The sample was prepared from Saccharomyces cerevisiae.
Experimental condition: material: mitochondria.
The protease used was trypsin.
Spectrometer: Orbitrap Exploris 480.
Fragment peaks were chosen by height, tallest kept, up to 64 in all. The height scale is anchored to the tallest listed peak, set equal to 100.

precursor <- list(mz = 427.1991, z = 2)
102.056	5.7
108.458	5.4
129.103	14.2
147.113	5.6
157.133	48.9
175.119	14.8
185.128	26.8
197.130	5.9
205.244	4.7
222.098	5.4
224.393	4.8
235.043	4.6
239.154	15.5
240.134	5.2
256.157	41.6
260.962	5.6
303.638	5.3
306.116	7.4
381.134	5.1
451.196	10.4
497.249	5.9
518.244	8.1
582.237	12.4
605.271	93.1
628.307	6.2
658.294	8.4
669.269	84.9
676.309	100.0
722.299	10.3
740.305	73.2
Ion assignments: 102.06 is imm(E); 157.13 is a2+; 175.12 is y1+; 185.13 is b2+; 451.20 is y3+; 582.24 is y4+; 605.27 is y5-CH4SO+; 669.27 is y5+; 676.31 is y6-CH4SO+; 722.30 is y6-H2O+; 740.31 is y6+
Possible peptides:
1) IASMM(ox)ER (95%)
Formula: C33H60N10O12S2
Precursor error: +0.3 ppm
Explained intensity: 74%
Cleavages seen: 5 of 6
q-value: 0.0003
From protein: Altered inheritance rate of mitochondria protein 25 (AIM25, P47140)
Species: Saccharomyces cerevisiae